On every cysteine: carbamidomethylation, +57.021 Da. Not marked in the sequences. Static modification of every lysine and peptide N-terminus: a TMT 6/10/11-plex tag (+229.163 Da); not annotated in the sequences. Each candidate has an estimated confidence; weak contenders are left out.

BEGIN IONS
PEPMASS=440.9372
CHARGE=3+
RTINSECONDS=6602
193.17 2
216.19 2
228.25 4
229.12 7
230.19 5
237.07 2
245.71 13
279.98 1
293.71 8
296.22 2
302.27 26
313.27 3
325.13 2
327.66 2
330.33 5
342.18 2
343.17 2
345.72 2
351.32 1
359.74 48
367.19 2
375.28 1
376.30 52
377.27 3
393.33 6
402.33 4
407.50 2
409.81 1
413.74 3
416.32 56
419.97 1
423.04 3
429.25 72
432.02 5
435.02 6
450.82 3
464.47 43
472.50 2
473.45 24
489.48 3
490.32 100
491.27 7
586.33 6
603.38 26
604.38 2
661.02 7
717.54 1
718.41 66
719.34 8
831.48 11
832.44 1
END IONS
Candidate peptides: {"LM[+15.9949]LDLNK": "99%"}
Mods: oxidation on M2; Intensity explained: 70%; Cleavages seen: 2 of 6; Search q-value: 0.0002; Precursor neutral mass: 1319.790 Da; Residues the ladder does not order: M2-N6
Matched peaks:
- 490.32: y2 or b2
- 718.41: y4 or b4
- 416.32: y5²⁺ or b5²⁺
- 376.30: y1
- 359.74: y4²⁺ or b4²⁺
- 464.47: b6-H2O²⁺
- 603.38: y3 or b3
- 302.27: y3²⁺ or b3²⁺
- 473.45: b6²⁺
- 245.71: y2²⁺ or b2²⁺
- 831.48: y5 or b5
- 377.27: y1 13C
- 343.17: b1

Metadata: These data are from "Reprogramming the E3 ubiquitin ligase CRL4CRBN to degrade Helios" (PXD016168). The sample was obtained from Homo sapiens. Sample conditions: run type: fraction series; strain: Jurkat; material: cells; health: T-cell acute lymphoblastic leukemia cell line; time: 4 hours; tmt channels: vehicle (DMSO) x3, ALV1 1 µM, ALV2 1 µM; fraction: 1. enzyme=trypsin. Instrument: Orbitrap Fusion Lumos (fragmentation by CID). Fragment tolerance: 0.5 m/z.